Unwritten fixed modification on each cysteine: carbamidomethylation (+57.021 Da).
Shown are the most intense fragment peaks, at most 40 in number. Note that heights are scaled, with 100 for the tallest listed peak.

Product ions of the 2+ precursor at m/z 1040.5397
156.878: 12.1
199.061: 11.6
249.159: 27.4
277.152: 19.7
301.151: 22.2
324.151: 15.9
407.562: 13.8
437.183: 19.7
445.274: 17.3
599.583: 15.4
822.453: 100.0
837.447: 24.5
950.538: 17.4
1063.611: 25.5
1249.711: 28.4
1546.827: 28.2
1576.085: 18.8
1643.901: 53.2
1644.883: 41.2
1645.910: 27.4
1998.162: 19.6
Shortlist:
1. IYCPPEASVLLASYAVQAK (90%)
Chemical formula: C95H150N22O28S
Monoisotopic mass: 2079.0711 Da
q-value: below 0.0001
Neutral mass: 2079.065 Da
Ion assignments: 445.27 (y4), 837.45 (y8), 950.54 (y9), 1063.61 (y10), 1249.71 (y12), 1546.83 (y15), 1643.90 (y16), 822.45 (y16^2), 277.15 (b2), 437.18 (b3), 249.16 (a2)

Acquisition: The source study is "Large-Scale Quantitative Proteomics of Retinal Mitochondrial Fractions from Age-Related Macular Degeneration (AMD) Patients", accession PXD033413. The sample originates from Homo sapiens. The sample: material: retinal pigment epithelium, organelle-enriched fraction; clinical group: early AMD (Minnesota Grading System stage 2). Protein digestion was performed with trypsin. These spectra were measured on Orbitrap Fusion Lumos.